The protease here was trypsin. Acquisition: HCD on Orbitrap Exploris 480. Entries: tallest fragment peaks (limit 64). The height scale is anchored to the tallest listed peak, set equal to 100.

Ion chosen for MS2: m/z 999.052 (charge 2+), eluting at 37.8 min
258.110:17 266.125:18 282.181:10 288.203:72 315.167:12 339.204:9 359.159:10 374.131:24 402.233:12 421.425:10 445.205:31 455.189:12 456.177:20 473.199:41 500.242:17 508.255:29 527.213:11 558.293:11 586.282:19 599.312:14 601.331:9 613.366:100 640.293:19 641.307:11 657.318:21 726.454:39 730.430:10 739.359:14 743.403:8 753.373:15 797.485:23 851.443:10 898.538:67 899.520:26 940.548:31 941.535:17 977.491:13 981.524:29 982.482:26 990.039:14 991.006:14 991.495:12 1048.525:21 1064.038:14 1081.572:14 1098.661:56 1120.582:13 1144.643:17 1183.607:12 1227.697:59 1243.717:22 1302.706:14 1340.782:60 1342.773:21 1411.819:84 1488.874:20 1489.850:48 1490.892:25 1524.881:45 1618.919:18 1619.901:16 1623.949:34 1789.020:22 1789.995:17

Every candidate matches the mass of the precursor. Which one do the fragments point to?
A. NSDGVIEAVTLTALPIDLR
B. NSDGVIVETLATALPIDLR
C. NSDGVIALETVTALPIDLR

The answer is C, NSDGVIALETVTALPIDLR.

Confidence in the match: 99%
Annotation: 282.181 -> int. ALP; 288.203 -> y2; 359.159 -> int. SDGV; 374.131 -> b4; 445.205 -> a5; 455.189 -> b5-H2O; 456.177 -> b5-NH3; 473.199 -> b5; 586.282 -> b6; 613.366 -> y5; 640.293 -> b7-NH3; 657.318 -> b7; 726.454 -> y6; 753.373 -> b8-NH3; 797.485 -> y7; 898.538 -> y8; 982.482 -> b10-H2O; 990.039 -> parent-H2O^2+; 1098.661 -> y10; 1227.697 -> y11; 1340.782 -> y12; 1411.819 -> y13; 1524.881 -> y14; 1623.949 -> y15